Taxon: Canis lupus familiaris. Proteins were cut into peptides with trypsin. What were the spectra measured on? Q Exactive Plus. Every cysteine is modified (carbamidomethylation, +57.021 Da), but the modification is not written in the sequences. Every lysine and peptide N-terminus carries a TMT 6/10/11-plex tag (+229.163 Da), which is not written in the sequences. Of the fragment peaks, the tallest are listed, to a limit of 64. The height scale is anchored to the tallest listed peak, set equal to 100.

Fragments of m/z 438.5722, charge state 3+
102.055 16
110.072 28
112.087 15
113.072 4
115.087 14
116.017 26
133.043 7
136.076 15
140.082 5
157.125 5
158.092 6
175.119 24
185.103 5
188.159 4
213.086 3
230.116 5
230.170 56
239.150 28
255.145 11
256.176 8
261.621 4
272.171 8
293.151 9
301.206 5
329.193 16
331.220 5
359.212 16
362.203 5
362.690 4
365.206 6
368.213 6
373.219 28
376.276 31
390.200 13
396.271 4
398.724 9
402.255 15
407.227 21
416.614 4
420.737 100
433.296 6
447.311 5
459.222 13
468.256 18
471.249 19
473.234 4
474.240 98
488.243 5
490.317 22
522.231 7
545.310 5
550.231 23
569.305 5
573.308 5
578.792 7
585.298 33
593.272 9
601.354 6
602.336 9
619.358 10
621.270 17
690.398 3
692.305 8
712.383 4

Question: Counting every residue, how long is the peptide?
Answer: A total of 9 residues.

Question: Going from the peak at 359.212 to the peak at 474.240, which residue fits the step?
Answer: Delta = 115.028; match: aspartate (D) (residue mass 115.027).

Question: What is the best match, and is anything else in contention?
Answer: EDVRPDTPR (99%)

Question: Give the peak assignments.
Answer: 102.055 immonium E; 112.087 immonium R-NH3; 158.092 y1-NH3; 175.119 y1; 213.086 internal-PD; 230.170 intact tag; 255.145 y2-NH3; 256.176 internal-VR; 272.171 y2; 293.151 y5 2+; 331.220 a1; 359.212 b1; 362.690 y6-NH3 2+; 365.206 b4 2+; 373.219 y3; 420.737 y7 2+; 468.256 internal-DVRP; 471.249 b6 2+; 474.240 b2; 488.243 y4; 545.310 a3; 573.308 b3; 585.298 y5; 712.383 b4-NH3
Probably mixed in: CCAAENK/3 at m/z 437.56, with 376.276 y1; 490.317 y2; 550.231 b2; 619.358 y3; 621.270 b3; 690.398 y4; 692.305 b4